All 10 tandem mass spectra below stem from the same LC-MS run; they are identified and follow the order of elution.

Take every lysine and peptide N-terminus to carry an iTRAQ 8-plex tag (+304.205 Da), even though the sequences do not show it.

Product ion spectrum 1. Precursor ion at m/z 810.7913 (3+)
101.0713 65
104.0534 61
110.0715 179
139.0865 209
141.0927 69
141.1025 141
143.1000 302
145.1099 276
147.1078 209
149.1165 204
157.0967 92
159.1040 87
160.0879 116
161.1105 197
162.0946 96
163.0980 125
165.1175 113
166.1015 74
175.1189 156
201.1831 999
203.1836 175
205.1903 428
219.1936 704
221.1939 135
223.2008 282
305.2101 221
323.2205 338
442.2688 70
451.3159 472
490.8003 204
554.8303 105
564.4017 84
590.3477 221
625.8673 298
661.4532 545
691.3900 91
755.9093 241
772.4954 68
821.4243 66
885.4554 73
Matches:
  KQDGAAAMEMQPLK, 99%
Backbone bonds with an ion: 10 of 13
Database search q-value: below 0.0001
Order taken from the database: K1-D3, G4-A5
Fragment assignments: 101.0713 = imm Q; 104.0534 = imm M; 305.2101 = whole tag; 451.3159 = y1; 490.8003 = b3(2+); 554.8303 = b5(2+); 564.4017 = y2; 590.3477 = b6(2+); 625.8673 = b7(2+); 661.4532 = y3; 691.3900 = b8(2+); 755.9093 = b9(2+); 821.4243 = b10(2+); 885.4554 = b11(2+)

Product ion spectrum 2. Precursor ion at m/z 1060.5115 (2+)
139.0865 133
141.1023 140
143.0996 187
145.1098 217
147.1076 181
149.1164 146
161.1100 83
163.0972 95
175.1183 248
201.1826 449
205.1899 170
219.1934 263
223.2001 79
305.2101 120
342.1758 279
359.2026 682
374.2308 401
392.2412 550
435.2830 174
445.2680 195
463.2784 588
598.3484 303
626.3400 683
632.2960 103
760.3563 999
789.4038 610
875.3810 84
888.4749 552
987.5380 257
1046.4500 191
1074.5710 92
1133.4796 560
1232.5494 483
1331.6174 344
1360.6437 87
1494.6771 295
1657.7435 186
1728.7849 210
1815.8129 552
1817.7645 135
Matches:
  SAYYVVSGNDGASGEPSR, 99%
Backbone bonds with an ion: 12 of 17
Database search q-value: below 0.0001
Protein: Microtubule-associated protein 1Aa (A0A3Q1ES06)
Order taken from the database: G8-N9, G11-A12, S13-E15, P16-S17
Fragment assignments: 175.1183 = y1; 305.2101 = whole tag; 342.1758 = y3-NH3; 359.2026 = y3; 392.2412 = b1; 435.2830 = a2; 445.2680 = b2-H2O; 463.2784 = b2; 598.3484 = a3; 626.3400 = b3; 632.2960 = y6; 760.3563 = y8; 789.4038 = b4; 875.3810 = y9; 888.4749 = b5; 987.5380 = b6; 1046.4500 = y11; 1074.5710 = b7; 1133.4796 = y12; 1232.5494 = y13; 1331.6174 = y14; 1360.6437 = b10; 1494.6771 = y15; 1657.7435 = y16; 1728.7849 = y17

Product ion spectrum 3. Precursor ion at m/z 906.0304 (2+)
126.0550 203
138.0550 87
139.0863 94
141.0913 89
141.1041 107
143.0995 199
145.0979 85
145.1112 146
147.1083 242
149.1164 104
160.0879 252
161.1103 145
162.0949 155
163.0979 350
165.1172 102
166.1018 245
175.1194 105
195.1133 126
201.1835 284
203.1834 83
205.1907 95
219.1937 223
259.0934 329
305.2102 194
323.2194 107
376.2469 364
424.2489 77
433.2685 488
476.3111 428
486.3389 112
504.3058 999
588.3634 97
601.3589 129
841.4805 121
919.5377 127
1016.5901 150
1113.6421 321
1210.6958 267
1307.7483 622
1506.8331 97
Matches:
  AGAPPPPPPPPSAVVR, 99%
Backbone bonds with an ion: 8 of 15
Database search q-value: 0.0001
Protein: RNA binding motif protein 4.3 (A0A3Q1EDI1)
Order taken from the database: P8-V15
Fragment assignments: 175.1194 = y1; 195.1133 = internal PP; 305.2102 = whole tag; 376.2469 = b1; 433.2685 = b2; 476.3111 = a3; 504.3058 = b3; 601.3589 = b4; 919.5377 = y9; 1016.5901 = y10; 1113.6421 = y11; 1210.6958 = y12; 1307.7483 = y13

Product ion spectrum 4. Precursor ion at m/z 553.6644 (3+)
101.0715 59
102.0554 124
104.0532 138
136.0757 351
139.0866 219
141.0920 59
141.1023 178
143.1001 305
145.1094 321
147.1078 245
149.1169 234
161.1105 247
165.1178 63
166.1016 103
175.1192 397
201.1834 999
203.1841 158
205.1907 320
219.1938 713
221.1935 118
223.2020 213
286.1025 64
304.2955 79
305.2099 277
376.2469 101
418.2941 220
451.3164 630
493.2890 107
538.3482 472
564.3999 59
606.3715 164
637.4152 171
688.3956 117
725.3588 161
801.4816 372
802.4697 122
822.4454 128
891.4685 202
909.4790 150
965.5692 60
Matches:
  STLTDSLVSK, 99%
Backbone bonds with an ion: 7 of 9
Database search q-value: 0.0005
Order taken from the database: S1-T2, T4-D5
Fragment assignments: 305.2099 = whole tag; 451.3164 = y1; 493.2890 = b2; 538.3482 = y2; 606.3715 = b3; 637.4152 = y3; 822.4454 = b5; 891.4685 = b6-H2O; 909.4790 = b6

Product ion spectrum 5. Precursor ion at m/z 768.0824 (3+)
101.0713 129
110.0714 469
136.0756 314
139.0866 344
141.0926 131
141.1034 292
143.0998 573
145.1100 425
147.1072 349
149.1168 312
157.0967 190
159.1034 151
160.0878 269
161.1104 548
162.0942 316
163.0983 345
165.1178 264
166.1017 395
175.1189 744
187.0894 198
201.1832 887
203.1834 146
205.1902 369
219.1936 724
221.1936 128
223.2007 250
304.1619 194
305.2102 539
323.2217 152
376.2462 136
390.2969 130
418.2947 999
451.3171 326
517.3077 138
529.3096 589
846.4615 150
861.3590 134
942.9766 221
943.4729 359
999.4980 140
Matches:
  LPEELGRDQNTVETLQR, 90%
Backbone bonds with an ion: 4 of 16
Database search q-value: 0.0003
Protein: Spectrin beta chain (A0A3Q1EEU2)
Order taken from the database: P2-N10, T11-E13, T14-Q16
Fragment assignments: 101.0713 = imm Q; 175.1189 = y1; 305.2102 = whole tag; 390.2969 = a1; 418.2947 = b1; 517.3077 = y4; 846.4615 = y7; 942.9766 = y16(2+); 943.4729 = y8-NH3

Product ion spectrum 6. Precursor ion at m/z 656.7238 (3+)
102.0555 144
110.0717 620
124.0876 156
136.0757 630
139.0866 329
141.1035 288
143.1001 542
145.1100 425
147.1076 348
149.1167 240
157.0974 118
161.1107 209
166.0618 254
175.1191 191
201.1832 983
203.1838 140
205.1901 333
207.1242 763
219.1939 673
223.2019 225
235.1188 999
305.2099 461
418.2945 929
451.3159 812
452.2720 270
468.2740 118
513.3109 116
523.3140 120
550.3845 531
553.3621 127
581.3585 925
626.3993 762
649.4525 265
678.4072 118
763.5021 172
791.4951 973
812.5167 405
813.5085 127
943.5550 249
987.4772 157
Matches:
  IYPLPHMYVVK, 99%
Backbone bonds with an ion: 9 of 10
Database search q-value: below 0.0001
Order taken from the database: P5-H6
Fragment assignments: 110.0717 = imm H; 136.0757 = imm Y; 207.1242 = internal PH-CO; 235.1188 = internal PH; 305.2099 = whole tag; 418.2945 = b1; 451.3159 = y1; 513.3109 = b6(2+); 550.3845 = y2; 553.3621 = a2; 581.3585 = b2; 649.4525 = y3; 678.4072 = b3; 763.5021 = a4; 791.4951 = b4; 812.5167 = y4; 943.5550 = y5

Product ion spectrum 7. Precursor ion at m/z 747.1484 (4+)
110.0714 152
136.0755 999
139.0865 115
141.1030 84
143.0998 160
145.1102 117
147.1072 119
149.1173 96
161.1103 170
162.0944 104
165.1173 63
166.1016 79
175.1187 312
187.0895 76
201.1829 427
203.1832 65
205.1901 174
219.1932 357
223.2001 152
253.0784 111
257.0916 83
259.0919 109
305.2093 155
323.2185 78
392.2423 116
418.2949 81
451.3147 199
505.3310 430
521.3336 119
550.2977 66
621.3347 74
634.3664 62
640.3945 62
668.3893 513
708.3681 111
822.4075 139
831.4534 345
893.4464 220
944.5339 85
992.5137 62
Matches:
  SIYYITGESKDQVANSAFVER, 99%
Backbone bonds with an ion: 12 of 20
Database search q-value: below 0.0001
Protein: Heat shock protein 90, alpha (cytosolic), class B member 1 (A0A3Q1F6G4)
Order taken from the database: T6-Q12, F18-E20
Fragment assignments: 136.0755 = imm Y; 175.1187 = y1; 305.2093 = whole tag; 392.2423 = b1; 505.3310 = b2; 550.2977 = y4; 621.3347 = y5; 640.3945 = a3; 668.3893 = b3; 708.3681 = y6; 822.4075 = y7; 831.4534 = b4; 893.4464 = y8; 944.5339 = b5; 992.5137 = y9

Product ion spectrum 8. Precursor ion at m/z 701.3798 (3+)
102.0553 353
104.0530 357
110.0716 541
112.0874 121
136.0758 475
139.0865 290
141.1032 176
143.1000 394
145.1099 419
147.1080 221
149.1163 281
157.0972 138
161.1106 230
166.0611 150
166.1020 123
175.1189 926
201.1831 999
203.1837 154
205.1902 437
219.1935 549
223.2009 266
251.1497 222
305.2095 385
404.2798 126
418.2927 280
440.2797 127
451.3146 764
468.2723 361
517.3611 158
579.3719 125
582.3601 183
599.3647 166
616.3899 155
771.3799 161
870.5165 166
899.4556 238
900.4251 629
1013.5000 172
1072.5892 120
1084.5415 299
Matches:
  YSSEEIAMATVTALRR, 90%
Backbone bonds with an ion: 7 of 15
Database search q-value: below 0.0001
Protein: Fructose-bisphosphate aldolase (A0A3Q1ERN4)
Order taken from the database: S2-E4, M8-V11, T12-R15
Fragment assignments: 102.0553 = imm E; 104.0530 = imm M; 112.0874 = imm R-NH3; 136.0758 = imm Y; 175.1189 = y1; 305.2095 = whole tag; 440.2797 = a1; 468.2723 = b1; 599.3647 = y5-NH3; 616.3899 = y5; 771.3799 = b4; 870.5165 = y8-NH3; 900.4251 = b5; 1013.5000 = b6; 1072.5892 = y10-NH3; 1084.5415 = b7

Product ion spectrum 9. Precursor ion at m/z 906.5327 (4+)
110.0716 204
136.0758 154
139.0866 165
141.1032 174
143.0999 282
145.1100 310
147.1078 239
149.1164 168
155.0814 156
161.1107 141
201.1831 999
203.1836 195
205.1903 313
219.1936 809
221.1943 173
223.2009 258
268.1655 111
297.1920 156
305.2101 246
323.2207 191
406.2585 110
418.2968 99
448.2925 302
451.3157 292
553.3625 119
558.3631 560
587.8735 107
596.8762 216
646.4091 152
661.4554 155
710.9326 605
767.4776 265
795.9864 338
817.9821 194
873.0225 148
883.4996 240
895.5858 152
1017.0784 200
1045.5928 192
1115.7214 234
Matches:
  TGKPLSVELGPGIMGSIFDGIQRPLK, 99%
Backbone bonds with an ion: 14 of 25
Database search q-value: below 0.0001
Order taken from the database: G2-K3, P4-L5, P11-G12, G15-D19, G20-R23, P24-L25
Fragment assignments: 155.0814 = internal GP; 268.1655 = internal LGP; 305.2101 = whole tag; 406.2585 = b1; 448.2925 = b3(2+); 451.3157 = y1; 553.3625 = b5(2+); 558.3631 = y7(2+); 587.8735 = b6-H2O(2+); 596.8762 = b6(2+); 646.4091 = b7(2+); 661.4554 = y3; 710.9326 = b8(2+); 767.4776 = b9(2+); 795.9864 = b10(2+); 817.9821 = y12(2+); 873.0225 = b12(2+); 883.4996 = y13(2+); 895.5858 = b3; 1017.0784 = y16(2+); 1045.5928 = y17(2+); 1115.7214 = y7

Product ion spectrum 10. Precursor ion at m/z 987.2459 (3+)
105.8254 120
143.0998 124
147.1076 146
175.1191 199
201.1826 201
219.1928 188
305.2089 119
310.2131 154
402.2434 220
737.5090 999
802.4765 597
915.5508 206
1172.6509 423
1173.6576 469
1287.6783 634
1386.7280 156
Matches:
  KPLVIVAEDVDGEALSTLVLNR, 90%
Backbone bonds with an ion: 9 of 21
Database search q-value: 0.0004
Order taken from the database: P2-D9, G12-A14, S16-T17, L18-V19, L20-N21
Fragment assignments: 175.1191 = y1; 305.2089 = whole tag; 402.2434 = y3; 737.5090 = b1; 802.4765 = y7; 915.5508 = y8; 1172.6509 = y11; 1173.6576 = b17(2+); 1287.6783 = y12; 1386.7280 = y13

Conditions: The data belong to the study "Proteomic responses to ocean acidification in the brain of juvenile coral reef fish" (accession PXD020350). Taxonomy: Acanthochromis polyacanthus. The sample: material: whole brain; time: juvenile, 5 weeks old; extract: protein, tryptic peptides, SCX fractionated; mixed channels: control and elevated CO2 (short-term, long-term, inter-generational) for sensitive and tolerant parental phenotypes. Protein cleavage by trypsin. The mass spectrometer used for acquisition was Q Exactive HF.